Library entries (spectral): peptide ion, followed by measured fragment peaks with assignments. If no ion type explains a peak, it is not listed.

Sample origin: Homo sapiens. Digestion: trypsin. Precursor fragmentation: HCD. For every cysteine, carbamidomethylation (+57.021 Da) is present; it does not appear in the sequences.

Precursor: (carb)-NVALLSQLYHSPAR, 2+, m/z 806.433
'185.127' '2' int(AL)
'229.129' '5' a2+
'257.123' '49' b2+
'284.194' '1' int(VAL)
'311.134' '3' b3-NH3+
'328.160' '100' b3+
'343.207' '19' y3+
'424.214' '3' b4-NH3+
'430.239' '34' y4+
'441.244' '61' b4+
'529.770' '8' y9++
'554.328' '21' b5+
'567.298' '23' y5+
'586.312' '8' y10++
'641.359' '7' b6+
'642.853' '11' y11++
'669.864' '2' y12-NH3++
'678.373' '17' y12++
'727.907' '8' y13++
'728.407' '10' y13++ iso1
'730.360' '30' y6+
'769.421' '2' b7+
'797.427' '11' precursor-H2O++
'797.920' '16' precursor-NH3++
'843.443' '21' y7+
'882.500' '10' b8+
'954.480' '3' y8-NH3+
'971.502' '22' y8+
'1041.515' '6' y9-NH3+
'1058.534' '77' y9+
'1153.606' '2' y10-H2O+
'1171.617' '57' y10+
'1182.620' '7' b10+
'1269.652' '5' b11+
'1284.703' '29' y11+
'1355.741' '18' y12+
'1366.703' '2' b12+
Probability: 0.99

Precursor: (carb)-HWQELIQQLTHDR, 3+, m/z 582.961
'153.077' '32' a1+
'159.091' '27' Imm-W
'175.119' '57' y1+
'181.072' '30' b1+
'197.129' '8' int(LT-H2O)
'199.181' '10' int(LI-CO)
'214.107' '6' y3++
'215.139' '14' int(LT)
'227.176' '9' int(LI)
'239.114' '17' int(TH)
'240.099' '10' int(QE-H2O)
'242.150' '8' int(IQ)
'243.133' '13' int(EL)
'253.095' '7' int(HD)
'257.125' '10' int(QQ)
'258.108' '6' int(QE)
'264.630' '11' y4++
'290.146' '23' y2+
'315.144' '15' int(WQ)
'353.184' '8' int(QEL-H2O)
'356.217' '13' int(ELI)
'367.151' '26' b2+
'370.209' '6' int(IQQ)
'371.193' '7' int(QEL)
'376.193' '7' y6-H2O++
'376.690' '6' y6-NH3++
'410.179' '12' y3-NH3+
'427.204' '35' y3+
'440.225' '15' y7-H2O++
'440.720' '11' y7-NH3++
'444.188' '12' int(WQE)
'478.183' '27' b3-NH3+
'495.210' '8' b3+
'511.227' '6' y4-NH3+
'528.251' '100' y4+
'607.225' '65' b4-NH3+
'624.252' '73' b4+
'641.336' '71' y5+
'720.310' '40' b5-NH3+
'737.336' '37' b5+
'751.387' '8' y6-H2O+
'752.367' '23' y6-NH3+
'769.394' '78' y6+
'833.398' '10' b6-NH3+
'850.426' '7' b6+
'879.449' '10' y7-H2O+
'880.425' '33' y7-NH3+
'897.453' '64' y7+
'1010.534' '17' y8+
'1252.674' '7' y10+
'1253.676' '8' y10+ iso1
Probability: 0.99

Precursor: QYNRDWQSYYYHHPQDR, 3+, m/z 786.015
'101.072' '4' a1+
'110.072' '39' Imm-H
'136.076' '36' Imm-Y
'159.092' '2' Imm-W
'175.119' '32' y1+
'264.134' '4' a2+
'273.134' '2' int(YH-CO)
'275.126' '5' int(HH)
'301.128' '2' int(YH)
'326.662' '17' y5++
'395.191' '24' y6++
'418.203' '2' y3+
'476.723' '7' y7++
'496.220' '2' b7++
'498.230' '5' y4-NH3+
'515.257' '100' y4+
'530.740' '8' b8-H2O++
'531.230' '9' b8-NH3++
'539.739' '7' b8++
'558.256' '6' y8++
'612.263' '6' b9-H2O++
'621.269' '6' b9++
'639.790' '2' y9++
'652.315' '59' y5+
'677.303' '10' b5+
'683.304' '2' y10++
'693.802' '2' b10-H2O++
'694.290' '5' b10-NH3++
'702.804' '5' b10++
'780.014' '29' precursor-H2O+++
'780.343' '61' precursor-NH3+++
'789.374' '31' y6+
'840.370' '7' y12++
'844.360' '4' b12-NH3++
'852.861' '17' b12++
'853.367' '19' b12++ iso1
'863.376' '6' b6+
'912.881' '5' b13-NH3++
'921.395' '17' b13++
'952.435' '20' y7+
'991.436' '7' b7+
'1033.955' '2' b15++
'1060.458' '2' b8-H2O+
'1061.449' '4' b8-NH3+
'1078.479' '10' b8+
'1082.959' '5' b16-NH3++
'1091.468' '9' b16++
'1115.501' '15' y8+
'1241.532' '13' b9+
'1278.545' '2' y9+
'1365.603' '4' y10+
'1404.588' '10' b10+
'1567.663' '19' b11+
'1704.727' '8' b12+
Probability: 0.99